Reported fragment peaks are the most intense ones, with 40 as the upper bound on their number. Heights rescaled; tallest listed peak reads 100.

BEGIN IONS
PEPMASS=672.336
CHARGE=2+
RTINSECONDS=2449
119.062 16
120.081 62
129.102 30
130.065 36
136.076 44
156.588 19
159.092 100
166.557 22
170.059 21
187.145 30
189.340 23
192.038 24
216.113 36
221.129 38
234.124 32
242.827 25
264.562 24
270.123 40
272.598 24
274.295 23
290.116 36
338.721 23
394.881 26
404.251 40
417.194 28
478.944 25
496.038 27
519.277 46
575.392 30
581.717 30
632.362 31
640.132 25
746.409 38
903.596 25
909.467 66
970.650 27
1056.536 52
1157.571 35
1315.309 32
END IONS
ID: WTFYNLDGSIK
Confidence: high, 99%
Runners-up: none found
Mods: none; Elemental formula: C64H90N14O18; Monoisotopic mass: 1342.6558 Da; Share of listed intensity explained: 44%; Bond coverage: 6 of 10
Identified fragments: W immonium = 159.092; y8 = 909.467; F immonium = 120.081; y9 = 1056.536; y5 = 519.277; Y immonium = 136.076; y4 = 404.251; b2-H2O = 270.123; y7 = 746.409; y6 = 632.362; y1-H2O = 129.102; b3-H2O = 417.194

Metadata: In terms of species, the sample is from Flavobacterium johnsoniae UW101. Digestion enzyme: trypsin. The experiment used Orbitrap Fusion Lumos as its mass spectrometer.